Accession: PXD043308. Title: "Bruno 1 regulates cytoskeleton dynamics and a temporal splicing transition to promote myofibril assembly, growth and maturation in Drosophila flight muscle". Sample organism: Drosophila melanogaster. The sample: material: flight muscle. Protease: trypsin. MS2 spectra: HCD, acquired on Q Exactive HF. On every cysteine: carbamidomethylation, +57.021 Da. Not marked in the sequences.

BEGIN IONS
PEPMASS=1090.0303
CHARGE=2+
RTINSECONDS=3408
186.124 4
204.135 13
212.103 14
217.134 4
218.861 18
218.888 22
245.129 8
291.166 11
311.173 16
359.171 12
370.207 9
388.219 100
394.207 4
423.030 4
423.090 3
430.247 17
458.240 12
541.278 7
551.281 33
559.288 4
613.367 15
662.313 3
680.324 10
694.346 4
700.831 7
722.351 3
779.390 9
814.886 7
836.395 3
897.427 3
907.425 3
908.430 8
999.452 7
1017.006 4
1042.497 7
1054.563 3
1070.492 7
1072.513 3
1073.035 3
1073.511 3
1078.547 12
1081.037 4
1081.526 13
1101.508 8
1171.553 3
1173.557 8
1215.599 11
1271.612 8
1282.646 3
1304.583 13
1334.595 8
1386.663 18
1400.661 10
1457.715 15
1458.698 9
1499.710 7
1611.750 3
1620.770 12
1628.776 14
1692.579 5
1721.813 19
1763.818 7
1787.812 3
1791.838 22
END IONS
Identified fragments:
m/z 186.124: y2-H2O
m/z 204.135: y2
m/z 212.103: int(PN)
m/z 217.134: a2
m/z 245.129: b2
m/z 291.166: y3
m/z 311.173: int(PNV)
m/z 359.171: b3
m/z 370.207: y4-H2O
m/z 388.219: y4
m/z 430.247: a4
m/z 458.240: b4
m/z 541.278: b5-H2O
m/z 551.281: y5
m/z 559.288: b5
m/z 662.313: y6-H2O
m/z 680.324: y6
m/z 700.831: b13^2
m/z 722.351: b6
m/z 779.390: y7
m/z 814.886: b15^2
m/z 908.430: y8
m/z 1073.511: a10
m/z 1078.547: y10
m/z 1081.037: precursor-H2O^2
m/z 1081.526: precursor-NH3^2
m/z 1101.508: b10
m/z 1215.599: y11
m/z 1271.612: b12
m/z 1386.663: y13
m/z 1400.661: b13
m/z 1457.715: y14
m/z 1499.710: b14
m/z 1611.750: b15-NH3
m/z 1620.770: y15
m/z 1628.776: b15
m/z 1721.813: y16
m/z 1791.838: b16
Best candidate: FPNVTYAGNHGLEVEYPSGK, confident
Mods: none; Molecular formula: C99H143N25O31; Calculated monoisotopic mass: 2178.0382 Da; Precursor mass error: +3.6 ppm; Explained intensity: 74%; Cleavages seen: 15 of 19